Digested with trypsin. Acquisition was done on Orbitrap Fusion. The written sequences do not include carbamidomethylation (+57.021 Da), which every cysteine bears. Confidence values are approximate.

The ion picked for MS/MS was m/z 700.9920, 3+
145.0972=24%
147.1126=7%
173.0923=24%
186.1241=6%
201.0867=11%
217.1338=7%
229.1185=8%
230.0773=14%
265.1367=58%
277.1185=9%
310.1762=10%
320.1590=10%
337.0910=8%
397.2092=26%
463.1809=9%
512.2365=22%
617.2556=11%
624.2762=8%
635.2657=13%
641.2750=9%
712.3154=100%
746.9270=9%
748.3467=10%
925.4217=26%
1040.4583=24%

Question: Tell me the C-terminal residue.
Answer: K = lysine.

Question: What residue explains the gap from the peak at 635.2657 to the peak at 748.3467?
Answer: A residue mass of 113.0841, that of leucine or isoleucine (L/I), matches the observed gap of 113.0810.

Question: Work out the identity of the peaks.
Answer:
y1	147.1126
y2	310.1762
y3	397.2092
y4	512.2365
y5	641.2750
y6	712.3154
y8	925.4217
y9	1040.4583
b2	173.0923
b3	320.1590
b6	635.2657
b7	748.3467
b6-H2O	617.2556
a2	145.0972
internal AE	201.0867
internal LD	229.1185
internal DN	230.0773
internal FE	277.1185
internal AFED	463.1809

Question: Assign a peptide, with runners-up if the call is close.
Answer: TAFEDAIAELDNVAEDSYK
Confidence: almost certain

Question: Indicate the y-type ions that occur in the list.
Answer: y1, y2, y3, y4, y5, y6, y8 and y9.

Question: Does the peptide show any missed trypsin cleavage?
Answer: None present.

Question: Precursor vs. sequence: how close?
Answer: The deviation from the calculated m/z of 700.9918 is +0.3 ppm.

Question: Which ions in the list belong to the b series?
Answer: b2, b3, b6 and b7.